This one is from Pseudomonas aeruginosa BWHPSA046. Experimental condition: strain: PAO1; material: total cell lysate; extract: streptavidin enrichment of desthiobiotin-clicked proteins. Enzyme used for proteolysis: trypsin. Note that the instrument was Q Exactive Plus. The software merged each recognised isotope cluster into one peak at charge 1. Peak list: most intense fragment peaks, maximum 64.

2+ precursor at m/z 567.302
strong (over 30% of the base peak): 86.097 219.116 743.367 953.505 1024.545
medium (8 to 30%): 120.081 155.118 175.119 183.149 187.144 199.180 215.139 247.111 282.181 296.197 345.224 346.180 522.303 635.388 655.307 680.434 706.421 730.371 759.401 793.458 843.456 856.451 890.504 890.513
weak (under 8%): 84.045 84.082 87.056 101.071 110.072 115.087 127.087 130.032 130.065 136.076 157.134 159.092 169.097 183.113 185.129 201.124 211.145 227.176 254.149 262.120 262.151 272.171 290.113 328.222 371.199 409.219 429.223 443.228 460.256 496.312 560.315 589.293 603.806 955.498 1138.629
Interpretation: ADGPSALIFSR [very high, 99%]
Formula: C50H80N14O16; Theoretical neutral mass: 1132.5877 Da; Explained intensity: 21%; Cleavages seen: 8 of 10; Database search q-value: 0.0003; Protein match: Transketolase (tkt, A0A6A9JXZ9); Residues: 510-520; Observed mass: 1132.589 Da; Residues whose order the peaks leave open: A1-G3
Explained peaks: 175.119 is y1; 262.151 is y2; 409.219 is y3; 522.303 is y4; 635.388 is y5; 706.421 is y6; 793.458 is y7; 890.513 is y8; 86.097 is immonium L/I; 120.081 is immonium F